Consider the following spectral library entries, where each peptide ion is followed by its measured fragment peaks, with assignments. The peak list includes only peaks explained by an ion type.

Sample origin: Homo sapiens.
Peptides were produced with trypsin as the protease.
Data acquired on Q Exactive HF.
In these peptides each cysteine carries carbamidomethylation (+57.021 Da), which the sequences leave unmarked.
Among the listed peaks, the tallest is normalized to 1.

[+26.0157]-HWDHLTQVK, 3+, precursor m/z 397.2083
101.071 → 0.181 (imm(Q)) / 110.072 → 0.977 (imm(H)) / 129.102 → 1.000 (y1-H2O) / 130.086 → 0.539 (y1-NH3)
136.087 → 0.684 (a1) / 147.112 → 0.384 (y1) / 164.083 → 0.200 (b1) / 230.113 → 0.484 (int TQ)
246.181 → 0.389 (y2) / 301.625 → 0.199 (b4(2+)) / 350.160 → 0.117 (b2) / 358.172 → 0.168 (b5(2+))
399.687 → 0.474 (b6-H2O(2+)) / 408.695 → 0.195 (b6(2+)) / 465.188 → 0.450 (b3) / 472.724 → 0.121 (b7(2+))
475.286 → 0.212 (y4) / 602.246 → 0.509 (b4)
Assignment confidence: 85%

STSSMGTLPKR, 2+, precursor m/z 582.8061
104.054 → 0.071 (imm(M)) / 161.092 → 0.283 (a2) / 171.076 → 0.224 (b2-H2O) / 175.119 → 0.249 (y1)
189.087 → 0.298 (b2) / 226.155 → 0.076 (int PK) / 258.109 → 0.200 (b3-H2O) / 345.141 → 0.168 (b4-H2O)
363.150 → 0.028 (b4) / 383.241 → 0.103 (y3-NH3) / 400.267 → 0.370 (y3) / 401.734 → 0.075 (y7(2+))
445.248 → 0.071 (y8(2+)) / 479.760 → 0.040 (y9-H2O(2+)) / 488.767 → 0.128 (y9(2+)) / 513.351 → 0.154 (y4)
573.796 → 0.029 (prec-H2O(2+)) / 614.393 → 0.164 (y5) / 653.412 → 0.025 (y6-H2O) / 671.419 → 1.000 (y6)
802.463 → 0.356 (y7) / 889.492 → 0.349 (y8) / 976.526 → 0.476 (y9)
Assignment confidence: 99%